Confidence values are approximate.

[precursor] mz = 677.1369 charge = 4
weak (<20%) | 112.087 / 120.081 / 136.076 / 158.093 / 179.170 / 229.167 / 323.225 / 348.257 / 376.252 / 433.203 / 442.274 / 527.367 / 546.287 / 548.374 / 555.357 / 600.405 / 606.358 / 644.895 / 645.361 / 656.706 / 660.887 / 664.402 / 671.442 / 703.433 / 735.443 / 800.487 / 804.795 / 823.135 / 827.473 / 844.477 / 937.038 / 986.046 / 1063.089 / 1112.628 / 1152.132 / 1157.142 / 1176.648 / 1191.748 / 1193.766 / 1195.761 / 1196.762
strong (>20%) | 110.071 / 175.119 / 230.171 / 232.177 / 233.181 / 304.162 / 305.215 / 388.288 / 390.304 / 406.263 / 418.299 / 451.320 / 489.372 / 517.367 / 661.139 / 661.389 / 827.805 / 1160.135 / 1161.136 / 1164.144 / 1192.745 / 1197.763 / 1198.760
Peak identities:
y1: 175.119
y2: 304.162
y3: 433.203
y4: 546.287
y11++: 986.046
b1: 418.299
b2: 517.367
b3: 664.402
b4: 735.443
b14+++: 844.477
y1-NH3: 158.093
y7-NH3: 1176.648
b3-CH4SO: 600.405
b4-CH4SO: 671.442
b5-CH4SO: 800.487
a1: 390.304
a2: 489.372
precursor-CH4SO++++: 661.139
Imm-R-NH3: 112.087
cleaved tag: 305.215
precursor-CH4SO++++ M+1: 661.389
Call: [TMTpro]-LVM[Oxidation]AESEK[TMTpro]SQK[TMTpro]LEER
Assignment confidence: 0.99
PTMs: a TMTpro tag on the N-terminus, oxidation on M3, a TMTpro tag on K8 and a TMTpro tag on K11; Elemental formula: C98[13C]21H204N24[15N]6O37S; Precursor error: -2.4 ppm; Matched intensity: 47%; Protein: Nuclear mitotic apparatus protein 1 (NUMA1, Q14980); Protein positions: 1254-1268; Taxon: Homo sapiens

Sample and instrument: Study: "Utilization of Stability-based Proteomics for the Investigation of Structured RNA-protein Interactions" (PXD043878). The analysed material came from Homo sapiens. Sample conditions: strain: LNCaP; material: nuclear lysate. Peptides were generated by digestion with trypsin. Run on Orbitrap Exploris 480, fragmented with HCD.